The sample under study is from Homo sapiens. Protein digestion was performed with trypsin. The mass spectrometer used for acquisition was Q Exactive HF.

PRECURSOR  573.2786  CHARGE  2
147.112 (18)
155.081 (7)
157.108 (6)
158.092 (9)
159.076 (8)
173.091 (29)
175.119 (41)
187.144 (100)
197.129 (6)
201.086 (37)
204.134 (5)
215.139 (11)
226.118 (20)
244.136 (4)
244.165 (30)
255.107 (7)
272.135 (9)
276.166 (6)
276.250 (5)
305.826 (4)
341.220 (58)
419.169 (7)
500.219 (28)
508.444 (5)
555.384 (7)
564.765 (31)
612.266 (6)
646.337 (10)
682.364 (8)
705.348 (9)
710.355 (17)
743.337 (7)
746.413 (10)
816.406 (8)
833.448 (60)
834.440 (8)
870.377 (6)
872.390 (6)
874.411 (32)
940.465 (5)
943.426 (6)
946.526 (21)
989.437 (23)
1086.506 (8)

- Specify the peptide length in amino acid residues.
  The peptide has 10 residues.

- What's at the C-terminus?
  Residue: arginine (R).

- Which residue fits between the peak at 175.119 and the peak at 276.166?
  The gap equals 101.047 and corresponds to threonine (T), which has a residue mass of 101.048.

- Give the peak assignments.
  175.119 [y1], 276.166 [y2], 646.337 [y5], 874.411 [y8], 989.437 [y9], 272.135 [b2], 500.219 [b5], 710.355 [b7], 870.377 [b8], 157.108 [y1-H2O], 158.092 [y1-NH3], 419.169 [y3-NH3], 743.337 [y6-NH3], 255.107 [b2-NH3], 244.136 [a2], 682.364 [a7], 564.765 [p-NH3 2+]

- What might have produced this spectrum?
  RDGGNPLC[Carbamidomethyl]TR - 99%

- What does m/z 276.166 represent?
  What appears at m/z 276.166 is y2, namely the last 2 residues (TR), charge 1+.

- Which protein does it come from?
  Vacuolar protein sorting-associated protein 11 homolog (VPS11, Q9H270), residues 121 to 130.